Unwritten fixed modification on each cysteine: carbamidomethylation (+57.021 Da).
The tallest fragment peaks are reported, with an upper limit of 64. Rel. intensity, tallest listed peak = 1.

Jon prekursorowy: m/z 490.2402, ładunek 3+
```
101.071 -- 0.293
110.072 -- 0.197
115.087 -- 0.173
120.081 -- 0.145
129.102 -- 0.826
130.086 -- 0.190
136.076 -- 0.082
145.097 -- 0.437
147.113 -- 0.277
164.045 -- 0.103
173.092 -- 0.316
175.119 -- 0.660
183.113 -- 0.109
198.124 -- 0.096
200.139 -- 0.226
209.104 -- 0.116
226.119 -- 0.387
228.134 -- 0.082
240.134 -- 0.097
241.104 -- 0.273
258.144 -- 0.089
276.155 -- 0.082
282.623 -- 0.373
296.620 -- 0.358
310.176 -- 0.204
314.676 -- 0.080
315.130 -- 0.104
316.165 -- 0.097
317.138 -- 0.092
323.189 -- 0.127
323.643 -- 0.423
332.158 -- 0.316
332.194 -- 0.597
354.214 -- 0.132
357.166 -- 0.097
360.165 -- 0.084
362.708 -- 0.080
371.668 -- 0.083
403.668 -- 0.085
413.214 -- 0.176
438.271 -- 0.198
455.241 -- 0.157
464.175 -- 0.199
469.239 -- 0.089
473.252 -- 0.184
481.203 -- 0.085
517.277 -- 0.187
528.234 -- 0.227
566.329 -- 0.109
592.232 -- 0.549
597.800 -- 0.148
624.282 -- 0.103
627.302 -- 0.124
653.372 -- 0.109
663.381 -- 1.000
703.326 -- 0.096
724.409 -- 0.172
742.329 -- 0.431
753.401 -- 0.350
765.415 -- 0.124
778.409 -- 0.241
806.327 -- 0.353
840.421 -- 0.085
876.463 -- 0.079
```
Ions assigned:
mz,ion
101.071,immonium Q
129.102,y1-H2O
130.086,y1-NH3
136.076,immonium Y
147.113,y1
296.620,b4++
310.176,y2
317.138,b2
332.194,y5++
354.214,PQK internal
403.668,b6++
438.271,y3
464.175,b3
469.239,DPQK internal
517.277,PQKY internal
528.234,b4-CH4SO
566.329,y4
592.232,b4
627.302,b5-CH4SO
663.381,y5
742.329,b6-CH4SO
778.409,y6
806.327,b6
Best hit: CRM[+15.9949]QVDPQKYK
Reliability: almost certain, 99%
Modifications: oxidation on M3
Formula: C61H101N19O19S2
Precursor mass error: +1.7 ppm
Bonds covered: 9 of 10
Protein: Solute carrier family 25 member 3 (SLC25A3, Q00325)
Species: Homo sapiens

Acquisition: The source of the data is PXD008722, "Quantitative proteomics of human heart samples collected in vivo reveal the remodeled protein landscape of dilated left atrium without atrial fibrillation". Species sampled: Homo sapiens. Sample details: material: right atrium biopsy; clinical group: mitral valve regurgitation; fraction: 7. Digested with trypsin. Spectra from Q Exactive, fragmentation method HCD.